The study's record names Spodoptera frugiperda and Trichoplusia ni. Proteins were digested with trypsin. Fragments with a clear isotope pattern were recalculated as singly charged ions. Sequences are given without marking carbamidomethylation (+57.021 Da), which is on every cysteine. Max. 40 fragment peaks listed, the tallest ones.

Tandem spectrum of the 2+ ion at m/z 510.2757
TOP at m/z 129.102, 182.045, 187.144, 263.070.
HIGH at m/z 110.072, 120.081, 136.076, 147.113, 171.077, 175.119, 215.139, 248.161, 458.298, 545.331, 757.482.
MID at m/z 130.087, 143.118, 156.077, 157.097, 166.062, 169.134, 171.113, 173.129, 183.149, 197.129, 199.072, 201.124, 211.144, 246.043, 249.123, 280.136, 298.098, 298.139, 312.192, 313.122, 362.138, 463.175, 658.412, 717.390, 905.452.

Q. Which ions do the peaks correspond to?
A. 147.113 y1, 248.161 y2, 458.298 y4, 545.331 y5, 658.412 y6, 757.482 y7, 263.070 b2, 362.138 b3, 129.102 y1-H2O, 130.087 y1-NH3, 199.072 b2-CH4SO, 298.139 b3-CH4SO, 312.192 internal PLT

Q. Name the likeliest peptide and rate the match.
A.
1. DM[+15.9949]VLSPLTK 0.99